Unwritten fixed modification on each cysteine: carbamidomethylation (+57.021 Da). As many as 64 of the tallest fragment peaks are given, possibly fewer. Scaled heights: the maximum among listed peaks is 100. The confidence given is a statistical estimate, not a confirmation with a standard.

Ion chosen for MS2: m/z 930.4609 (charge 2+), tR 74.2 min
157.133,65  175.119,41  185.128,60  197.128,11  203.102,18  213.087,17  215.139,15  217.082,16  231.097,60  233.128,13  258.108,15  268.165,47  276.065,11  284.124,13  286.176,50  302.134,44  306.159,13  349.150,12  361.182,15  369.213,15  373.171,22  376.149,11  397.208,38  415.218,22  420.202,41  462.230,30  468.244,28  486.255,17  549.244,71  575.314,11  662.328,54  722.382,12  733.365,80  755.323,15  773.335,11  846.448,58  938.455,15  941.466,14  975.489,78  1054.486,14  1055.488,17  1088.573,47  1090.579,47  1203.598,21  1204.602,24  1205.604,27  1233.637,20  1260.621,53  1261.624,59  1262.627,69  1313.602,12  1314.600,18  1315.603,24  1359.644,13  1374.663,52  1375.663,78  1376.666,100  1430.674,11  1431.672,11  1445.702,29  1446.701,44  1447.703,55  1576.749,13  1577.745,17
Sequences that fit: {"ALTEANGDIELAIENMR": "99%"}
Precursor error: -1.2 ppm
Explained intensity: 79%
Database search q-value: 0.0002
Source protein: Elongation factor Ts (tsf, P0A6P3)
Observed mass: 1858.907 Da
Stretches of unproven order: A1-L2
Marked peaks:
157.13: a2
175.12: y1
185.13: b2
197.13: int. LT-H2O
203.10: int. TE-CO
213.09: int. TE-H2O
215.14: int. LT
231.10: int. TE
268.17: b3-H2O
284.12: int. TEA-H2O
286.18: b3
302.13: int. TEA
306.16: y2
397.21: b4-H2O
415.22: b4
420.20: y3
468.24: b5-H2O
486.26: b5
549.24: y4
662.33: y5
733.37: y6
755.32: b8-NH3
846.45: y7
975.49: y8
1088.57: y9
1203.60: y10
1204.60: y10 iso1
1205.60: y10 iso2
1260.62: y11
1261.62: y11 iso1
1262.63: y11 iso2
1374.66: y12
1375.66: y12 iso1
1376.67: y12 iso2
1445.70: y13
1446.70: y13 iso1
1447.70: y13 iso2

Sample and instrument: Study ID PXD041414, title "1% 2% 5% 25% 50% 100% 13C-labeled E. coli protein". Sample organism: Escherichia coli. Sample conditions: material: cells; medium: M9 minimal medium with glucose; extract: TCA-acetone protein extract, FASP tryptic digest; treatment: 13C-glucose labelling; dose: 5% 13C atom abundance. The protein sample was treated with trypsin for digestion. Instrument = Orbitrap Fusion; fragmentation = HCD.